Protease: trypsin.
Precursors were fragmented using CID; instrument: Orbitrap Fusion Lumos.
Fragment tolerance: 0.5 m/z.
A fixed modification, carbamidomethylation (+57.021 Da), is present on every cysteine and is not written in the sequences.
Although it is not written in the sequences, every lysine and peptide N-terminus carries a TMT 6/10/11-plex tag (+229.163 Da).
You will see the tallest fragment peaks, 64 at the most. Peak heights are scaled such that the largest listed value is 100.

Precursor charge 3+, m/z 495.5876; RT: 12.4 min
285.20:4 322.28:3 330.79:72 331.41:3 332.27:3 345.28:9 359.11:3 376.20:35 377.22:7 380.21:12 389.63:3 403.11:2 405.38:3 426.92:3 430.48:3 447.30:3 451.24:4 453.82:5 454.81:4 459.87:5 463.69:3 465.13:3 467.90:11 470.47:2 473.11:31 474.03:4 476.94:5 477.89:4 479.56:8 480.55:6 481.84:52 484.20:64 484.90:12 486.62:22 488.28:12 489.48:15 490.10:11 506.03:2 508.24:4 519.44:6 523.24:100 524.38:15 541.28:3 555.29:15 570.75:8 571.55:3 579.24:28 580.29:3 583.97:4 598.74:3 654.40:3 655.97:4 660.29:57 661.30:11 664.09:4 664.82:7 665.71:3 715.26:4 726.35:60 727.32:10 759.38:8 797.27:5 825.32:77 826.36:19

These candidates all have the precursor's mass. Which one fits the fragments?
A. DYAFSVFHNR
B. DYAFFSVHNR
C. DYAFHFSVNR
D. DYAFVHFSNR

D: DYAFVHFSNR. Matched fragment ions of the b and y series: 11 for A, 11 for B, 12 for C and 18 for D.

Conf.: 0.99
Fragment matches: y3+ 376.20, y4+ 523.24, y5+ 660.29, y5++ 330.79, y6+ 759.38, y6++ 380.21, y7++ 453.82, y8++ 489.48, y9++ 570.75, b1+ 345.28, b2+ 508.24, b3+ 579.24, b4+ 726.35, b5+ 825.32, b6++ 481.84, b7++ 555.29, b8++ 598.74, y3-NH3+ 359.11, y3+ isotope 377.22, y4+ isotope 524.38, b3+ isotope 580.29, y5+ isotope 661.30, b4+ isotope 727.32, b5+ isotope 826.36